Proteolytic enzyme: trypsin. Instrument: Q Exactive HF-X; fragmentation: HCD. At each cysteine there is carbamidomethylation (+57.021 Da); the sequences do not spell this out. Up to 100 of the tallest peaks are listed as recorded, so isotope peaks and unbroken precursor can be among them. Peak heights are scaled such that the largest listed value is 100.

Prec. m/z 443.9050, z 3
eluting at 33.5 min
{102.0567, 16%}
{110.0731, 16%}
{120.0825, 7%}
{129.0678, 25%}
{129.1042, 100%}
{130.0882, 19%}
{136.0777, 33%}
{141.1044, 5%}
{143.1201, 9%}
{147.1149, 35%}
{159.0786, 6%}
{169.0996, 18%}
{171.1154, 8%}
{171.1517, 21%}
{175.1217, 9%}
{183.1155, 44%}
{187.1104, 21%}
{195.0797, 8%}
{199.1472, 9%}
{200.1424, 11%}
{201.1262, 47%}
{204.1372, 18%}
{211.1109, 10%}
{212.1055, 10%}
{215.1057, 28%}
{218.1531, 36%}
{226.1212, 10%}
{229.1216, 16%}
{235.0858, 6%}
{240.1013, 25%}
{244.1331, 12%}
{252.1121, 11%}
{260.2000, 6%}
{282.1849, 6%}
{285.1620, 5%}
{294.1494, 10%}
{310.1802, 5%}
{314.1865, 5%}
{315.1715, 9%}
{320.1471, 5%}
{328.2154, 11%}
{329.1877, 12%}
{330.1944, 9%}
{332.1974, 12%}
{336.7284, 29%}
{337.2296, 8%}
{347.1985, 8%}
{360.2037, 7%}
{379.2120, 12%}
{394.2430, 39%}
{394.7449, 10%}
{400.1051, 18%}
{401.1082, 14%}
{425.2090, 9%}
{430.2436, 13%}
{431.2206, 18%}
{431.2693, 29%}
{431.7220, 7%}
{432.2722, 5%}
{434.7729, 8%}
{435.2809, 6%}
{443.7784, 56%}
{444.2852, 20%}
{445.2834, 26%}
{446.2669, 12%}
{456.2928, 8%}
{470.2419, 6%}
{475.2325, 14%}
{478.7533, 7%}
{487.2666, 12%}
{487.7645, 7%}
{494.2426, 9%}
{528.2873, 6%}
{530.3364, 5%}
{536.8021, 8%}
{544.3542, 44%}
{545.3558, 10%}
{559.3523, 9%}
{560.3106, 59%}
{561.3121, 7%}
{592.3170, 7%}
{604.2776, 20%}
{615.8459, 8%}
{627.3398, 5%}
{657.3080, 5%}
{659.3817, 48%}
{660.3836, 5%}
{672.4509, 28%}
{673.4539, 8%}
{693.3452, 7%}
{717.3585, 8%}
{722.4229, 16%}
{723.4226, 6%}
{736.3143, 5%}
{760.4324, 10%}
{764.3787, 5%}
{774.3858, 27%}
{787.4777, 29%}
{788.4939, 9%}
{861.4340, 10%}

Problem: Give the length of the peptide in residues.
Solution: 11 residues.

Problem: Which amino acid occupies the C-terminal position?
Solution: That is lysine (K).

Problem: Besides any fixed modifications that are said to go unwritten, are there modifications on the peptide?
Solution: No, none to report.

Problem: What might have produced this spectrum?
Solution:
  EQVNHYLVEAK - 0.99

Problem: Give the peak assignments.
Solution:
a_1	102.06
imm(H)	110.07
y_1-18	129.10
y_1-17	130.09
imm(Y)	136.08
y_1	147.11
y_2-18	200.14
y_2-17	201.13
y_2	218.15
b_2-18	240.10
a_3	329.19
y_3	347.20
y_7^2	430.24
y_4	446.27
y_8-17^2	478.75
y_8^2	487.27
y_8^2 isotope	487.76
y_9-17^2	528.29
y_9^2	536.80
y_5	559.35
y_10-17^2	592.32
y_6	722.42
y_6 isotope	723.42

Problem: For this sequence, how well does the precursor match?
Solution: theoretical_mz=443.8981; error=+15.5 ppm.